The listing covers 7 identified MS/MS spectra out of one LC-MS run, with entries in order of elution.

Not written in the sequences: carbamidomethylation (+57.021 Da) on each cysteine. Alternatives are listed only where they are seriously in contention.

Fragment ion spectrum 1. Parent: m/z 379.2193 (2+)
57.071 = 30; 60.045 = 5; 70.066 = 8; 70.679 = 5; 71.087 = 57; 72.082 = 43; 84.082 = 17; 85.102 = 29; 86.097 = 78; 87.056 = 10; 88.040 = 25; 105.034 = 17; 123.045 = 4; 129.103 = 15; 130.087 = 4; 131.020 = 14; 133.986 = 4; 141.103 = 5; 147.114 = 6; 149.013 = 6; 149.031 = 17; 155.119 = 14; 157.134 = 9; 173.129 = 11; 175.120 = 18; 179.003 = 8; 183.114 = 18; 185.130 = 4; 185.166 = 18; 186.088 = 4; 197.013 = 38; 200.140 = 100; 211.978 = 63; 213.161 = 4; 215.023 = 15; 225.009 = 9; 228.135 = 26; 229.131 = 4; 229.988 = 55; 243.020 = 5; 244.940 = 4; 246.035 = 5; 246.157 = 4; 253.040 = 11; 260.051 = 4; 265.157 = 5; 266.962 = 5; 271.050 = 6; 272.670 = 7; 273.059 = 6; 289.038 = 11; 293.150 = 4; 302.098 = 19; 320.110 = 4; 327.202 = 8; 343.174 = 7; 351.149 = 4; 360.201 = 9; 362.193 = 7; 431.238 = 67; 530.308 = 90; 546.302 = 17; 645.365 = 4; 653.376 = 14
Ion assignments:
mz,ion
175.120,y1
246.157,y2
360.201,y3
431.238,y4
530.308,y5
228.135,b2
327.202,b3
229.131,y2-NH3
343.174,y3-NH3
87.056,a1
200.140,a2
185.166,internal-LV-CO
186.088,internal-AN
213.161,internal-LV
72.082,immonium V
86.097,immonium L/I
Match: NLVANAR
Assignment confidence: 99%
Chemical formula: C31H56N12O10
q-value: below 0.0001
Observed mass: 756.424 Da
Order not fixed by the main ion series: N1-L2

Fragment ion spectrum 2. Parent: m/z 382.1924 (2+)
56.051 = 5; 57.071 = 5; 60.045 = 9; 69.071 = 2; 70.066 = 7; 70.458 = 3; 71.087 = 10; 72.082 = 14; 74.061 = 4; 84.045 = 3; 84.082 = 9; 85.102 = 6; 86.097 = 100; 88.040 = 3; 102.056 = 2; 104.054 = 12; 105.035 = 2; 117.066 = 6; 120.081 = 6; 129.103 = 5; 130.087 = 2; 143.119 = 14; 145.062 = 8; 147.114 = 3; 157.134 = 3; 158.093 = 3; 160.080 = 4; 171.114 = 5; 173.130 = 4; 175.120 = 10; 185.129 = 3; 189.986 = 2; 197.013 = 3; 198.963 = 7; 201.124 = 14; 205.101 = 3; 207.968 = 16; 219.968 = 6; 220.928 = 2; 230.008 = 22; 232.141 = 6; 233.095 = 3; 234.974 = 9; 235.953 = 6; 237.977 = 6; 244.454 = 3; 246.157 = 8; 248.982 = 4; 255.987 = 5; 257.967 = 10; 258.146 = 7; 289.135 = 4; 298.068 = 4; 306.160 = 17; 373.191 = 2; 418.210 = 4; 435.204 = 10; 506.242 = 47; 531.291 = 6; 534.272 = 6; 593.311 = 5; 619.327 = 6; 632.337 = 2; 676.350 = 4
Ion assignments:
mz,ion
175.120,y1
306.160,y2
435.204,y3
506.242,y4
619.327,y5
676.350,y6
145.062,b2
258.146,b3
158.093,y1-NH3
289.135,y2-NH3
60.045,a1
117.066,a2
373.191,precursor-H2O++
143.119,internal-GI-CO
157.134,internal-IA-CO
171.114,internal-GI
185.129,internal-IA
84.045,immonium E-H2O
86.097,immonium L/I
102.056,immonium E
104.054,immonium M
Match: SGIAEMR
Assignment confidence: 99%
Chemical formula: C30H54N10O11S
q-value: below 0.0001
Observed mass: 762.370 Da
Order not fixed by the main ion series: none

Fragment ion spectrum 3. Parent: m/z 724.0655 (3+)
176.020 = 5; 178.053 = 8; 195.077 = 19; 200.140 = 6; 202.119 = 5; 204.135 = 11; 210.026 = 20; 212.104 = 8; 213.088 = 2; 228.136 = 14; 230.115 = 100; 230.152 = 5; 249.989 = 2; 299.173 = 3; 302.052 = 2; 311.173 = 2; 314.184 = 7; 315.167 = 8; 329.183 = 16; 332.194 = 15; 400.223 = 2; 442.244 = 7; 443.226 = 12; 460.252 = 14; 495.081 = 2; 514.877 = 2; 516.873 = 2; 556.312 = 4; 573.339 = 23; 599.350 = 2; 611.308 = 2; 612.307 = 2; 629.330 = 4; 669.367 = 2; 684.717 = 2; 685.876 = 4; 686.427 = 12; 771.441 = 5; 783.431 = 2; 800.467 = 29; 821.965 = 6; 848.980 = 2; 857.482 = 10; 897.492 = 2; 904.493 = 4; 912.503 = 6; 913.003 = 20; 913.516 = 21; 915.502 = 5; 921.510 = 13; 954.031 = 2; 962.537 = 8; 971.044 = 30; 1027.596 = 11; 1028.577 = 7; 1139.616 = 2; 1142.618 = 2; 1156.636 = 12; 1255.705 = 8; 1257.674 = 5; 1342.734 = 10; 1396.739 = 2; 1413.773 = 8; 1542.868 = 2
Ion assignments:
mz,ion
204.135,y2
332.194,y3
460.252,y4
573.339,y5
686.427,y6
800.467,y7
1027.596,y9
1156.636,y10
1255.705,y11
1342.734,y12
1413.773,y13
771.441,y14++
821.965,y15++
857.482,y16++
921.510,y17++
971.044,y18++
230.115,b2
329.183,b3
629.330,b6
915.502,b9
685.876,b13++
314.184,y3-H2O
315.167,y3-NH3
442.244,y4-H2O
443.226,y4-NH3
556.312,y5-NH3
783.431,y7-NH3
1139.616,y10-NH3
1396.739,y13-NH3
912.503,y17-H2O++
913.003,y17-NH3++
962.537,y18-NH3++
212.104,b2-H2O
213.088,b2-NH3
311.173,b3-H2O
612.307,b6-NH3
897.492,b9-H2O
202.119,a2
200.140,internal-KA
228.136,internal-QV
230.152,internal-TK
299.173,internal-VQA
400.223,internal-VQAT
Match: TQVQATKASVENLNLLQQGK
Assignment confidence: 99%
Chemical formula: C92H160N28O32
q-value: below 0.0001
Observed mass: 2169.175 Da
Order not fixed by the main ion series: T1-Q2, N12-L13, G19-K20

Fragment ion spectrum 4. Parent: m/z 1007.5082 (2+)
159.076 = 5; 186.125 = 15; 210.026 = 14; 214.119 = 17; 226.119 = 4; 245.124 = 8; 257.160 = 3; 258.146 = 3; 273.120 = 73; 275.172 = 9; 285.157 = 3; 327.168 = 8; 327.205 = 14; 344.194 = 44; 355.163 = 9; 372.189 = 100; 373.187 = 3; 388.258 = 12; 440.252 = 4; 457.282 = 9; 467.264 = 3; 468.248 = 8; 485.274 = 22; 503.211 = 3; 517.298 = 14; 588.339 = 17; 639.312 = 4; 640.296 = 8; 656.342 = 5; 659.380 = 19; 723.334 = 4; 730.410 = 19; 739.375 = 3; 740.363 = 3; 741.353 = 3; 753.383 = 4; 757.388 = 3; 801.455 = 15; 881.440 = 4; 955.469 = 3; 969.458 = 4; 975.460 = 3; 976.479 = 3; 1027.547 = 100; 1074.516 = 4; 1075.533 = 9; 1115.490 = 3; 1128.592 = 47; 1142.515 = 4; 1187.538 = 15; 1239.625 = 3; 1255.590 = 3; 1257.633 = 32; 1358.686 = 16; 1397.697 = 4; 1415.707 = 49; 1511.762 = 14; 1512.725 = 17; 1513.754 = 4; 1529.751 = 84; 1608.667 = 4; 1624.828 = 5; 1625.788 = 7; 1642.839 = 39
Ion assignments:
mz,ion
275.172,y2
388.258,y3
517.298,y4
588.339,y5
659.380,y6
730.410,y7
801.455,y8
1027.547,y10
1128.592,y11
1257.633,y12
1358.686,y13
1415.707,y14
1529.751,y15
1642.839,y16
159.076,b2
273.120,b3
372.189,b4
485.274,b5
656.342,b7
757.388,b8
257.160,y2-H2O
258.146,y2-NH3
1239.625,y12-H2O
1397.697,y14-H2O
1512.725,y15-NH3
1624.828,y16-H2O
1625.788,y16-NH3
955.469,y19-NH3++
355.163,b4-NH3
467.264,b5-H2O
468.248,b5-NH3
639.312,b7-NH3
739.375,b8-H2O
740.363,b8-NH3
969.458,b10-H2O
245.124,a3
344.194,a4
457.282,a5
186.125,internal-NV-CO
214.119,internal-NV
285.157,internal-ANV
327.205,internal-NVI
Match: SANVINGTETPEAAAAELQK
Assignment confidence: 99%
Chemical formula: C84H140N24O33
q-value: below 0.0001
Observed mass: 2013.002 Da
Order not fixed by the main ion series: S1-A2, P11-E12, Q19-K20

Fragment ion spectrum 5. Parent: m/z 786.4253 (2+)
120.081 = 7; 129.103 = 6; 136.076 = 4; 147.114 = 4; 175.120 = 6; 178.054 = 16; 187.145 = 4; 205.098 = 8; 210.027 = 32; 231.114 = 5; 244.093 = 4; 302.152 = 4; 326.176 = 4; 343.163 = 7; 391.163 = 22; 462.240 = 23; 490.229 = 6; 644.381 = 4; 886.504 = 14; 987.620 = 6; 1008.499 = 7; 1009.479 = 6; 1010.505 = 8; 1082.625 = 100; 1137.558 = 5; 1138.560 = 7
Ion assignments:
mz,ion
175.120,y1
644.381,y6
886.504,y8
1082.625,y10
205.098,b2
391.163,b4
490.229,b5
462.240,a5
244.093,internal-GAD
343.163,internal-GADV
120.081,immonium F
Match: FGADVPVELATPVTR
Assignment confidence: 90%
Chemical formula: C71H114N18O22
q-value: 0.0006
Observed mass: 1570.836 Da
Order not fixed by the main ion series: F1-G2, A3-D4, P6-V7, E8-L9, A10-T14

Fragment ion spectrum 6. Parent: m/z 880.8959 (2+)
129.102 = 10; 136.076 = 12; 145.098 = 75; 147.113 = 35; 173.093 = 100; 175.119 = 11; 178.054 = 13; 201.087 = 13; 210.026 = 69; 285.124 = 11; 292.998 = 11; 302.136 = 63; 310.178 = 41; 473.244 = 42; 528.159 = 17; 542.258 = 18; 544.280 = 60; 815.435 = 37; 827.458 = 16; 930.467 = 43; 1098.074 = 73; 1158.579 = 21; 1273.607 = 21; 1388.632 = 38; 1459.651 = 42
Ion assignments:
mz,ion
147.113,y1
310.178,y2
473.244,y3
544.280,y4
815.435,y7
930.467,y8
1158.579,y10
1273.607,y11
1388.632,y12
1459.651,y13
173.093,b2
302.136,b3
129.102,y1-H2O
145.098,a2
201.087,internal-AE
136.076,immonium Y
Match: TAEADDDLDSAIAYYK
Assignment confidence: 99%
Chemical formula: C76H113N17O31
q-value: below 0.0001
Observed mass: 1759.777 Da
Order not fixed by the main ion series: T1-A2, D7-L8, S10-I12

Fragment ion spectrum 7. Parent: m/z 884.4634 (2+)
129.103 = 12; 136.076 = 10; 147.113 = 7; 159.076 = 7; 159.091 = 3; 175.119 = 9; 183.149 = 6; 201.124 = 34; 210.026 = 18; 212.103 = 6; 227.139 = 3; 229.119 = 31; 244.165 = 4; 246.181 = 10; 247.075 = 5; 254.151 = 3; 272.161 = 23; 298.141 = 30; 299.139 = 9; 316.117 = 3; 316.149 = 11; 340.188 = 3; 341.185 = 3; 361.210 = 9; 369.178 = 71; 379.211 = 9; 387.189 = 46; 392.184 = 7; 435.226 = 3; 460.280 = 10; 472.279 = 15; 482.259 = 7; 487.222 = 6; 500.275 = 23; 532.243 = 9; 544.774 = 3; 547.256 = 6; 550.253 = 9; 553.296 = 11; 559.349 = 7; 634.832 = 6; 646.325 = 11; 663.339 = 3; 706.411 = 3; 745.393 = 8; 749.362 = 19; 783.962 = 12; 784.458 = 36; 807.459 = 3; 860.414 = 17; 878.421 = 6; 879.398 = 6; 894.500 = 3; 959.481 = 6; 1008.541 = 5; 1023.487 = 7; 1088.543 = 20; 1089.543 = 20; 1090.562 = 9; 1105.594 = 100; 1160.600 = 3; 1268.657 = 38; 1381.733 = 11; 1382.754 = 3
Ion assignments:
mz,ion
147.113,y1
246.181,y2
361.210,y3
460.280,y4
559.349,y5
706.411,y6
807.459,y7
894.500,y8
1008.541,y9
1105.594,y10
553.296,y10++
1268.657,y11
634.832,y11++
1381.733,y12
229.119,b2
316.149,b3
387.189,b4
500.275,b5
663.339,b6
129.103,y1-H2O
1088.543,y10-NH3
298.141,b3-H2O
369.178,b4-H2O
482.259,b5-H2O
201.124,a2
472.279,a5
159.076,internal-SA
212.103,internal-PN
254.151,internal-ISA-H2O
272.161,internal-ISA
299.139,internal-PNS
435.226,internal-SALY
547.256,internal-PNSTF
646.325,internal-PNSTFV
136.076,immonium Y
1089.543,y10-NH3 isotope
Match: DISALYPNSTFVVDVK
Assignment confidence: 99%
Chemical formula: C81H126N18O26
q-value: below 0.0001
Observed mass: 1766.912 Da
Order not fixed by the main ion series: D1-I2

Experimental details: Enzymatic digestion was performed using trypsin. Acquisition instrument: Q Exactive.